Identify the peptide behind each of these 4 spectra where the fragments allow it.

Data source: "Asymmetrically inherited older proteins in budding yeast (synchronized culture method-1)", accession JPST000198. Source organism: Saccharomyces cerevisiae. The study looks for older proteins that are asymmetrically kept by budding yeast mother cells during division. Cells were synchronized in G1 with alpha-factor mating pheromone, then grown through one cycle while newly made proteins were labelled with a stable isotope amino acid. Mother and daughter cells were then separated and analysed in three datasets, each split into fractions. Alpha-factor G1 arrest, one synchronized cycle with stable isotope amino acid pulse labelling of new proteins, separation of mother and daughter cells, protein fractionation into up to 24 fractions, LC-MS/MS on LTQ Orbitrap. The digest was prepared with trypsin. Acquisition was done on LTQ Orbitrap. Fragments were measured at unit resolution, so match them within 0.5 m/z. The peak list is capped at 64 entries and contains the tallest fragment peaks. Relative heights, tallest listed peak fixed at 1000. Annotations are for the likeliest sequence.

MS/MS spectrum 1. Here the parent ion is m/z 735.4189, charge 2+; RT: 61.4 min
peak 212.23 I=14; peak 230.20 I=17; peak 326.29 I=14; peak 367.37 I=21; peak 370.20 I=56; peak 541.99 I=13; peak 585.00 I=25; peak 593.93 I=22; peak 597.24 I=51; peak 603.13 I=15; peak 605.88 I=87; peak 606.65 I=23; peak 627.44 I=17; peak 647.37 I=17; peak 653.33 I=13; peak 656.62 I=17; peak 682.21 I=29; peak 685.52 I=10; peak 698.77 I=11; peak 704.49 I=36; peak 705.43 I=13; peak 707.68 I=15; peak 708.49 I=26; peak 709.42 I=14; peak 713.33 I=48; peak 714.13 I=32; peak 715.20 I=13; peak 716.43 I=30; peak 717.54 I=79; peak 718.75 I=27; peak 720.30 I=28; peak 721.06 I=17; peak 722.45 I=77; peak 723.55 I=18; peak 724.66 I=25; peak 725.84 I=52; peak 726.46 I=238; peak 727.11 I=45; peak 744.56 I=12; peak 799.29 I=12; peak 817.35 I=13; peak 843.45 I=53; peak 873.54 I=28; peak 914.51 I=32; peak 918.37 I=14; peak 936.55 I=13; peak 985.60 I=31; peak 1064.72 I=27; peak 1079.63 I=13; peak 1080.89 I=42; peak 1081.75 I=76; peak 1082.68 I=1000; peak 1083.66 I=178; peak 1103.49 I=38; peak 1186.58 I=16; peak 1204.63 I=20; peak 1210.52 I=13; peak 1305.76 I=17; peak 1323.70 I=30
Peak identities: -
Proposed peptide: unassigned

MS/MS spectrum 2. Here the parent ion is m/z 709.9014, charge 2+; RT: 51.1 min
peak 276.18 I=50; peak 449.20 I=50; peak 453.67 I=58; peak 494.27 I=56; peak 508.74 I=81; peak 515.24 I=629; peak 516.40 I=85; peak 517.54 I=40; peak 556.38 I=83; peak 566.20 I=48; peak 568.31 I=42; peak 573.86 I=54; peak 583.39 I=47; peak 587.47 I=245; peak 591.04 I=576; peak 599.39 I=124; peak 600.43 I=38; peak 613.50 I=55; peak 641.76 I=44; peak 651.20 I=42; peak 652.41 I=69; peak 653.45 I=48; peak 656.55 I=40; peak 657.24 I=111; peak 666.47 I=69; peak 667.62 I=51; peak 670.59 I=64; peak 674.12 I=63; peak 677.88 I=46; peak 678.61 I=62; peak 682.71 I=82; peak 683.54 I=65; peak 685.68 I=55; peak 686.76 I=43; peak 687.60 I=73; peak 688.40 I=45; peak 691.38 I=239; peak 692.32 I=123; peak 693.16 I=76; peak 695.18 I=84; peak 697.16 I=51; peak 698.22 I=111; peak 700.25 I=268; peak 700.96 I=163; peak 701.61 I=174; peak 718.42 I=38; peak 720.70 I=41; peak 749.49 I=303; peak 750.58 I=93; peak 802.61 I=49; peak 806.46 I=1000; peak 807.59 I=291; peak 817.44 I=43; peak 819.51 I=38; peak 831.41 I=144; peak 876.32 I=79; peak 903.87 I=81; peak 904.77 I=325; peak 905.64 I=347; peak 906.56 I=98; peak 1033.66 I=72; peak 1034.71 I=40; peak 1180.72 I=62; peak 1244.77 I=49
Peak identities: -
Proposed peptide: no peptide assigned

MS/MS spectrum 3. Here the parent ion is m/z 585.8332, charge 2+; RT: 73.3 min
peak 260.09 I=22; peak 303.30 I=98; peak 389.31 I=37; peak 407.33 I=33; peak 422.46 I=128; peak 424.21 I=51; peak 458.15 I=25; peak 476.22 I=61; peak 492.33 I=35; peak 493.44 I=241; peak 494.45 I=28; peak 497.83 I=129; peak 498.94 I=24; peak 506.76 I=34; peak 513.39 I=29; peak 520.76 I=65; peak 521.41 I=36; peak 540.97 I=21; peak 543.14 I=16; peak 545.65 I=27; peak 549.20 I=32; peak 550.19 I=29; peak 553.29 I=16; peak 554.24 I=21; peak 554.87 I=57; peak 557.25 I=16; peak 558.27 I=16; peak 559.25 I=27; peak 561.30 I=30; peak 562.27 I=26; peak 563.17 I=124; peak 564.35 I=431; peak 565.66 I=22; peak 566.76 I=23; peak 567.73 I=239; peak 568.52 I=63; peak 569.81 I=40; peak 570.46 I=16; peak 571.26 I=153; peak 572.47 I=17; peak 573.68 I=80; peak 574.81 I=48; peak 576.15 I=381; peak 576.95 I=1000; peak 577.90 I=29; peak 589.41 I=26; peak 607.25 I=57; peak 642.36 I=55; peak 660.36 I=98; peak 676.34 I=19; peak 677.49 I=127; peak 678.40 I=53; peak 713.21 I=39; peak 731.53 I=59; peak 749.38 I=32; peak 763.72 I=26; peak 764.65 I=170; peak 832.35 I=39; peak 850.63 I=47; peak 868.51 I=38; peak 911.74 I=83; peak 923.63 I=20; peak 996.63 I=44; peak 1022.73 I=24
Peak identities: -
Proposed peptide: no confident match

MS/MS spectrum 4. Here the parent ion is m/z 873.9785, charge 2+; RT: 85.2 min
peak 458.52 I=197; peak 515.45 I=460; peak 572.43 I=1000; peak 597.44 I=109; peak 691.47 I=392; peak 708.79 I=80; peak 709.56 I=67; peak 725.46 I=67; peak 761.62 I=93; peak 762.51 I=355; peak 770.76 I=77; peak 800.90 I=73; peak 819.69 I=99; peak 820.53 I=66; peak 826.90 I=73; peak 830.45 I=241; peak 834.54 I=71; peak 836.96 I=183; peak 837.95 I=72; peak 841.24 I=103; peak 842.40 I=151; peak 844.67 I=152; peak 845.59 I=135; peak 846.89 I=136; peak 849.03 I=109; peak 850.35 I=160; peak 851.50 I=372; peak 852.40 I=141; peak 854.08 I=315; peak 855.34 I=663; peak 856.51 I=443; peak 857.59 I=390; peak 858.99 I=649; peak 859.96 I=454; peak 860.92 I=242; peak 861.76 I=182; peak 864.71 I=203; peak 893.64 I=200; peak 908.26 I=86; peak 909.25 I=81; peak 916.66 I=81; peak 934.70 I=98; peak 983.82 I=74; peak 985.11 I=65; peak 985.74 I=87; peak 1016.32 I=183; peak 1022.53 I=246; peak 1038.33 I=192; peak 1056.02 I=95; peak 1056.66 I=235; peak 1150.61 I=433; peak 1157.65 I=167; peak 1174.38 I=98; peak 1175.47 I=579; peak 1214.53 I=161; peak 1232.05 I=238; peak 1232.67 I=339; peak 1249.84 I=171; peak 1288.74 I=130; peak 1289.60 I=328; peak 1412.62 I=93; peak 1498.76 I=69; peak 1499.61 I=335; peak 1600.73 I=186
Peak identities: -
Proposed peptide: no reliable match